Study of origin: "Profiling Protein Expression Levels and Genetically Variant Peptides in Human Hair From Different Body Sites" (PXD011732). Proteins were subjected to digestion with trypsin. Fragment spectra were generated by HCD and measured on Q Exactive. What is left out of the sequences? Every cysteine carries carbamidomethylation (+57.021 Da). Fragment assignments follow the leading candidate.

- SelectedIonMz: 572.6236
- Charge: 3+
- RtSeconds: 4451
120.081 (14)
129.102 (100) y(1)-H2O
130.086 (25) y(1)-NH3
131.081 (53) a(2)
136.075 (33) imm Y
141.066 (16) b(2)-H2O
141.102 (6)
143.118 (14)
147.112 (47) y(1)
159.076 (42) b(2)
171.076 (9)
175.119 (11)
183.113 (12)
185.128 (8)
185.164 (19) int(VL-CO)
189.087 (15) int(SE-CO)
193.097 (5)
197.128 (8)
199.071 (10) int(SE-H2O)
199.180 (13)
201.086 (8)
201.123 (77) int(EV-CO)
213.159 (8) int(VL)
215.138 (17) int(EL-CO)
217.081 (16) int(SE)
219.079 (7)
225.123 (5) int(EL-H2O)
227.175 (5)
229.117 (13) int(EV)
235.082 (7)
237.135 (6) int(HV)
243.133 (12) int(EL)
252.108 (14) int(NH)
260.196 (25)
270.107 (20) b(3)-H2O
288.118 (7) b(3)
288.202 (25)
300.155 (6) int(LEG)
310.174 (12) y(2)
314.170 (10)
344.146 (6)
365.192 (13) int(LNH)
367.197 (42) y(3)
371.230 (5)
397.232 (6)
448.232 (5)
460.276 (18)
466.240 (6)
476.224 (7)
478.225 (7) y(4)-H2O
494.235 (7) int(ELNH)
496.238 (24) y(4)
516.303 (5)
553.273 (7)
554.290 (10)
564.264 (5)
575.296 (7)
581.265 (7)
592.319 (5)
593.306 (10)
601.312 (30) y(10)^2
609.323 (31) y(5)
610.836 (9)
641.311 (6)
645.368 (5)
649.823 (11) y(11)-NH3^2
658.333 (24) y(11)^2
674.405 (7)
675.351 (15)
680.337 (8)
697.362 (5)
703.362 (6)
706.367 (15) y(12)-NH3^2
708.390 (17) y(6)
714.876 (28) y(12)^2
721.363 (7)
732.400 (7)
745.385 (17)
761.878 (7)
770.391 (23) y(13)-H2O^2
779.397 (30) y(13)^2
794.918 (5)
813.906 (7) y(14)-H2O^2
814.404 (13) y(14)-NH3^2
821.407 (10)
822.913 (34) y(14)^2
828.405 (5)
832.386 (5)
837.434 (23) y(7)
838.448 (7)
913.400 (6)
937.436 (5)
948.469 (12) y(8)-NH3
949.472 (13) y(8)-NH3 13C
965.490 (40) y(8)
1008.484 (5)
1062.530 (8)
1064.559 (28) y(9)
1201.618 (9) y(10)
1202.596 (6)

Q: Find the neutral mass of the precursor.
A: The value is 1714.849 Da, the product of (m/z − 1.00728) and 3.

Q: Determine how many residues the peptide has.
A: The peptide has 15 residues.

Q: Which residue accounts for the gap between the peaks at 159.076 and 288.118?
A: The residue matching the gap of 129.042 is glutamate (E), residue mass 129.043.

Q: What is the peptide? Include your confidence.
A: ASELNHVQEVLEGYK [high]